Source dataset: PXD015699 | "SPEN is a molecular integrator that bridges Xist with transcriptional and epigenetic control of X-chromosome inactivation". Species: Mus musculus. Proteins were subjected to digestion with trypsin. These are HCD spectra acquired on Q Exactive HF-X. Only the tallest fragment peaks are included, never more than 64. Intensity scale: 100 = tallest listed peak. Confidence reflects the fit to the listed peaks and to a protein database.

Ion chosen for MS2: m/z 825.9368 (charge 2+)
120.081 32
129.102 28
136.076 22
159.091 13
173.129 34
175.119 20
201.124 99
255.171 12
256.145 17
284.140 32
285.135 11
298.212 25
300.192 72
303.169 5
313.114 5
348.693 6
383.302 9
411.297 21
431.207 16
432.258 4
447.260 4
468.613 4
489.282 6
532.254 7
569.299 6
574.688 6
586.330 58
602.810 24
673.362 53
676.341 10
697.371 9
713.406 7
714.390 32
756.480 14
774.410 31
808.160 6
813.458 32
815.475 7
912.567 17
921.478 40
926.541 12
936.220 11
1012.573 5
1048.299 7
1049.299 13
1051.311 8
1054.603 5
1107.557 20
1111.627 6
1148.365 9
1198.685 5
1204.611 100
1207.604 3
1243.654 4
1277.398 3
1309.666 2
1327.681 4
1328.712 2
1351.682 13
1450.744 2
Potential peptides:
#1 SLVFPWFTPGSSGLR (0.99)
Formula: C79H115N19O20; Calculated mass: 1649.8566 Da; Taxon: Mus musculus; Stretches of unproven order: S1-L2, P9-S11, S12-L14
Annotated peaks:
* 120.081 = imm F
* 159.091 = imm W
* 173.129 = a2
* 175.119 = y1
* 201.124 = b2
* 256.145 = PW-CO internal
* 284.140 = PW internal
* 300.192 = b3
* 431.207 = FPW internal
* 432.258 = y4
* 447.260 = b4
* 532.254 = PWFT internal
* 602.810 = y11++
* 673.362 = y7
* 676.341 = y12++
* 774.410 = y8
* 921.478 = y9
* 1107.557 = y10
* 1204.611 = y11
* 1351.682 = y12
* 1450.744 = y13